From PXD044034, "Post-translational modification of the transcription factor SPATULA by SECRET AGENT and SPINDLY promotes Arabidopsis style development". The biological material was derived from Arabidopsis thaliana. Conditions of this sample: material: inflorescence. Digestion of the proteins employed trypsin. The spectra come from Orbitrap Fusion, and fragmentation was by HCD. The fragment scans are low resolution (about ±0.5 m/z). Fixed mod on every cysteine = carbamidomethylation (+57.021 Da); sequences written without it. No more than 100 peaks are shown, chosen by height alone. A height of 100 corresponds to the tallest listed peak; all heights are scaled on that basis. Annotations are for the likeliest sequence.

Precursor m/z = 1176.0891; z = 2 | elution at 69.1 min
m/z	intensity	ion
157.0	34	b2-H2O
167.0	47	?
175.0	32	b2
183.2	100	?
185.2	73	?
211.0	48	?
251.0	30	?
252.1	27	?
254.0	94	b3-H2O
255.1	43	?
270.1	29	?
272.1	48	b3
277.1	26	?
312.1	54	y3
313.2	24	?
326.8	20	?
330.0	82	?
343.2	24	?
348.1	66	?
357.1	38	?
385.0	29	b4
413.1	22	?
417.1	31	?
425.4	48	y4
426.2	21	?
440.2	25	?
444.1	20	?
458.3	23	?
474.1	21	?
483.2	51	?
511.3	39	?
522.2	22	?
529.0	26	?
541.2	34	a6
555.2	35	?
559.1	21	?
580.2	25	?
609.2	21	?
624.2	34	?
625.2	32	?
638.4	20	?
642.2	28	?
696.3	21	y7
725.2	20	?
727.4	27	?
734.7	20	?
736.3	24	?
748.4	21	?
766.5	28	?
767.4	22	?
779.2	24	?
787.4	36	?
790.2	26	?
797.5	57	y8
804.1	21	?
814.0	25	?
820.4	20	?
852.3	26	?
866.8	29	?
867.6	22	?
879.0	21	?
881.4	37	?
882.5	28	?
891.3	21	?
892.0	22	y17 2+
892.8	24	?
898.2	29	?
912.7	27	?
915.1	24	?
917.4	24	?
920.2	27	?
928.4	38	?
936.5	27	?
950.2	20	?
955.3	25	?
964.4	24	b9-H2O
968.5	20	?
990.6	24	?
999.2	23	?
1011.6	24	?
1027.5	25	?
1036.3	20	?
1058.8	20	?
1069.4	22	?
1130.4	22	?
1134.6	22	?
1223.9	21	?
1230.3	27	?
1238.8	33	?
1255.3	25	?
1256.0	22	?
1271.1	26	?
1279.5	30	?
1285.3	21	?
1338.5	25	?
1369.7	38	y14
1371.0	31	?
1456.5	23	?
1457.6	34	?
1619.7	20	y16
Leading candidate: SSPLPSYYSPATTTTTASLIGVH
P(correct): 0.99
Other candidates: none found
Theoretical neutral mass: 2350.1693 Da; Precursor mass error: -2.4 ppm; Share of listed intensity explained: 18%; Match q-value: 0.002; Specificity: one end was not made by the enzyme; Order not shown by the fragments: P5-S6, Y8-S9, P10-T15, A17-L19, G21-H23